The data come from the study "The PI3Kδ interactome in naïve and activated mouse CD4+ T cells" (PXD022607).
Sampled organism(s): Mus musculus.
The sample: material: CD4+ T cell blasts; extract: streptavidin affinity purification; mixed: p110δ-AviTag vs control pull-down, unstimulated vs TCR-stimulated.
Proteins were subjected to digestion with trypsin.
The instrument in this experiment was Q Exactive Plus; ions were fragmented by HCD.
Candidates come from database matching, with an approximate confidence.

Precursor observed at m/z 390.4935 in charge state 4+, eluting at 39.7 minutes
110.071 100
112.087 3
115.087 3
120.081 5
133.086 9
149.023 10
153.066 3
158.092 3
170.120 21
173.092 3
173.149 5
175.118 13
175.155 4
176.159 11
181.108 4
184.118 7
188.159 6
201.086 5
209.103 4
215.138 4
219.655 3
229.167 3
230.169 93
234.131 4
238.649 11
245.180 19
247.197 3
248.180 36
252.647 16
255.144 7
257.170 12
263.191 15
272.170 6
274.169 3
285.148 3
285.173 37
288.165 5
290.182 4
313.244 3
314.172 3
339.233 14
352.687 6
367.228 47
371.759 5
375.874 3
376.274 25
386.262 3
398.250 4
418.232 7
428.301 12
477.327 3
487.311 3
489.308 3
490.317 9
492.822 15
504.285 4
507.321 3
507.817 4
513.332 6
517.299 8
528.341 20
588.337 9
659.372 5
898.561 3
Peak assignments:
| m/z | ion |
|---|---|
| 110.071 | immonium H |
| 230.169 | intact tag |
| 367.228 | b1 |
| 528.341 | y7 2+ |
| 252.647 | b2 2+ |
| 492.822 | y6 2+ |
| 339.233 | a1 |
| 175.118 | y1 |
| 428.301 | y5 2+ |
| 255.144 | y2-NH3 |
| 184.118 | b1 2+ |
| 272.170 | y2 |
| 352.687 | b4 2+ |
| 201.086 | internal AE |
| 371.759 | y4 2+ |
| 288.165 | b3 2+ |
| 181.108 | internal HA-CO |
| 209.103 | internal HA |
| 398.250 | y8 3+ |
| 504.285 | b2 |
| 158.092 | y1-NH3 |
| 314.172 | internal AEL |
| 173.092 | internal AE-CO |
| 112.087 | immonium R-NH3 |
Possible sequences:
1) (tmt)-HHAELLK(tmt)PR (0.99)
Modified residues: a TMT 6/10/11-plex tag on the N-terminus and a TMT 6/10/11-plex tag on K7
Chemical formula: C65[13C]8H121N19[15N]2O16
Theoretical neutral mass: 1557.9509 Da
Matched intensity: 55%
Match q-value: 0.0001
From protein: Prickle-like protein 1 (Prickle1, Q3U5C7)
Residues: 182-190
Protein's organism: Mus musculus
Order not shown by the fragments: L6-K7